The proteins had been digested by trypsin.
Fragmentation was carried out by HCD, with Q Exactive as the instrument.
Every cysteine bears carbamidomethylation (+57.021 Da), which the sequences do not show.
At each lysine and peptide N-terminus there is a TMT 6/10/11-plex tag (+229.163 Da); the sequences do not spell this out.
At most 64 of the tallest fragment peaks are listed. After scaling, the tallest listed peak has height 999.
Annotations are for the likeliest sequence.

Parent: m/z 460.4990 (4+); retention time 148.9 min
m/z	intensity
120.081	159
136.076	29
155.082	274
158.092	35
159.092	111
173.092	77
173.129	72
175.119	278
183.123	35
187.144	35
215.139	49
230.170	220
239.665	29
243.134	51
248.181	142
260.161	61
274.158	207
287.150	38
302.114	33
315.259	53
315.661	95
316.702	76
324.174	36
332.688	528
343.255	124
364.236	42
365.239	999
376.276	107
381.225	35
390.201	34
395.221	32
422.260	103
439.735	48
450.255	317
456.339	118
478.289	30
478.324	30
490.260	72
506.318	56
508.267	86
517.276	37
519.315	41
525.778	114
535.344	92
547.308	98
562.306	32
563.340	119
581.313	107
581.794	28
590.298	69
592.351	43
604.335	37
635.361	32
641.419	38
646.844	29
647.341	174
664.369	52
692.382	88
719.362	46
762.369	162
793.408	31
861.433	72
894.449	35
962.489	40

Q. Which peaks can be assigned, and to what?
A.
120.081  imm F
136.076  imm Y
158.092  y1-NH3
159.092  imm W
175.119  y1
230.170  intact tag
324.174  y4-NH3^2
332.688  y4^2
390.201  y5^2
439.735  y6^2
478.289  y3
490.260  y7^2
519.315  a3
525.778  y8^2
547.308  b3
590.298  y9^2
646.844  y10^2
647.341  y4-NH3
664.369  y4
719.362  y11-H2O^2
762.369  y5-NH3
861.433  y6-NH3
962.489  y7-NH3

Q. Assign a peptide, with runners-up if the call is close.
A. PGYLEATVDWFRR
Probability correct: 99%

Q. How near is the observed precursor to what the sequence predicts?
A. The error is -0.5 ppm relative to the theoretical m/z of 460.4992.